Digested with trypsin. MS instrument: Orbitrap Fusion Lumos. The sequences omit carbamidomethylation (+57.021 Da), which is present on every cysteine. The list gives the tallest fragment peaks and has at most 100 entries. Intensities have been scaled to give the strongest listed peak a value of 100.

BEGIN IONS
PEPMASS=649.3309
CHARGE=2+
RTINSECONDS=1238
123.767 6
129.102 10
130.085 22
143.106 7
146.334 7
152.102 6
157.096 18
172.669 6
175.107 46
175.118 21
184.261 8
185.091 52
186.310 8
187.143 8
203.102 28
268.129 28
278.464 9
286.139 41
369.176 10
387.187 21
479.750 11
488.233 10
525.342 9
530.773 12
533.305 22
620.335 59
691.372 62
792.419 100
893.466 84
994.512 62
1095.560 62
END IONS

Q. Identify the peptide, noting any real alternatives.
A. TTTTTTASGTTVR
P(correct): 99%
Next best: none found

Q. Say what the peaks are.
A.
- 175.11: a2
- 175.12: y1
- 185.09: b2-H2O
- 203.10: b2
- 286.14: b3-H2O
- 387.19: b4-H2O
- 488.23: b5-H2O
- 533.31: y5
- 620.34: y6
- 691.37: y7
- 792.42: y8
- 893.47: y9
- 994.51: y10
- 1095.56: y11

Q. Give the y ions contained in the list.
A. y1, y5, y6, y7, y8, y9, y10 and y11.

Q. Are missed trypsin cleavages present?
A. Missed cleavages: none.

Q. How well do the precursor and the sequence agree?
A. The m/z calculates to 649.3333, so the error is -3.8 ppm.